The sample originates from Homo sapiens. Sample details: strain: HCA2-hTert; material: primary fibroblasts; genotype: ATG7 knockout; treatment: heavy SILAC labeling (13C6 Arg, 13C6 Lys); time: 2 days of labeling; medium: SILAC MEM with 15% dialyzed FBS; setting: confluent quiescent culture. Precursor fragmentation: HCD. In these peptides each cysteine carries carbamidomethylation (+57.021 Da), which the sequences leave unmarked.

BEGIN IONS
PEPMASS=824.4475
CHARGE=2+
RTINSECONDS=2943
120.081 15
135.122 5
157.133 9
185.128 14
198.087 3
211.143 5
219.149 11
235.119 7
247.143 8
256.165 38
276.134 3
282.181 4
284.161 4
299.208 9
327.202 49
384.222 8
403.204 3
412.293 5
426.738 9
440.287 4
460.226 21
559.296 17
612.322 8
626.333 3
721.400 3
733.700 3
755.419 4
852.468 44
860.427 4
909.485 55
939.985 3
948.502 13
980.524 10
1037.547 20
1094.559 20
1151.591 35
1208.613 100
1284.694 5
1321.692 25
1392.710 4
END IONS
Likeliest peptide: AIAALGGGGAGPPVVGGGGGR
Probability correct: 99%
Alternative assignments: nothing close
Formula: C70H118N24O22; Error: -2.9 ppm; Share of listed intensity explained: 82%; Precursor neutral mass: 1646.880 Da; Order not shown by the fragments: A1-I2, P13-V14, G17-R21
Fragment matches:
157.133 → a2
185.128 → b2
256.165 → b3
299.208 → a4
327.202 → b4
403.204 → y5
412.293 → a5
426.738 → y10++
440.287 → b5
460.226 → y6
559.296 → y7
721.400 → b10-H2O
755.419 → y9
852.468 → y10
909.485 → y11
980.524 → y12
1037.547 → y13
1094.559 → y14
1151.591 → y15
1208.613 → y16
1284.694 → b17-H2O
1321.692 → y17